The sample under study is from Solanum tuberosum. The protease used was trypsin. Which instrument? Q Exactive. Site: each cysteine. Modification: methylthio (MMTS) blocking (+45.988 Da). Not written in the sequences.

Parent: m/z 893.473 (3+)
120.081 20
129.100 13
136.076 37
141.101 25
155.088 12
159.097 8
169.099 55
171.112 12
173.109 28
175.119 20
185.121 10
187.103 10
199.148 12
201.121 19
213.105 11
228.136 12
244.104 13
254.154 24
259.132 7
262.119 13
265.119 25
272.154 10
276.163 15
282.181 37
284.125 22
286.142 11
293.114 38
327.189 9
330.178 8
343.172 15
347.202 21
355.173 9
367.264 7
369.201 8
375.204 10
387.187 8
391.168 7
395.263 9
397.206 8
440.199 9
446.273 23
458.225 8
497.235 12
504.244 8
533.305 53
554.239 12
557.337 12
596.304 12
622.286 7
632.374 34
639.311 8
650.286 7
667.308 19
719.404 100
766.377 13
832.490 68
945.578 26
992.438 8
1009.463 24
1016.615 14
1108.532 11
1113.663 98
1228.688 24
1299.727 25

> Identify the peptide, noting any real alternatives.
YEFNLVDGAVATVADPALLSVSVATR
ID confidence: 99%

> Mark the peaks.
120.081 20 Imm-F
129.100 13 unknown
136.076 37 Imm-Y
141.101 25 internal PA-CO
155.088 12 unknown
159.097 8 unknown
169.099 55 internal PA
171.112 12 internal AV
173.109 28 unknown
175.119 20 y1
185.121 10 unknown
187.103 10 unknown
199.148 12 unknown
201.121 19 unknown
213.105 11 unknown
228.136 12 internal NL
244.104 13 unknown
254.154 24 unknown
259.132 7 unknown
262.119 13 internal FN
265.119 25 a2
272.154 10 unknown
276.163 15 y2
282.181 37 internal PAL
284.125 22 internal ADP
286.142 11 internal VAD
293.114 38 b2
327.189 9 unknown
330.178 8 y3-NH3
343.172 15 unknown
347.202 21 y3
355.173 9 unknown
367.264 7 unknown
369.201 8 unknown
375.204 10 internal FNL
387.187 8 internal TVAD
391.168 7 unknown
395.263 9 internal PALL
397.206 8 internal DPAL
440.199 9 unknown
446.273 23 y4
458.225 8 unknown
497.235 12 unknown
504.244 8 internal EFNL
533.305 53 y5
554.239 12 unknown
557.337 12 y11(2+)
596.304 12 unknown
622.286 7 unknown
632.374 34 y6
639.311 8 a5
650.286 7 b5-NH3
667.308 19 b5
719.404 100 y7
766.377 13 b6
832.490 68 y8
945.578 26 y9
992.438 8 b9-NH3
1009.463 24 b9
1016.615 14 y10
1108.532 11 b10
1113.663 98 y11
1228.688 24 y12
1299.727 25 y13

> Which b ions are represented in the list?
b2, b5, b6, b9 and b10.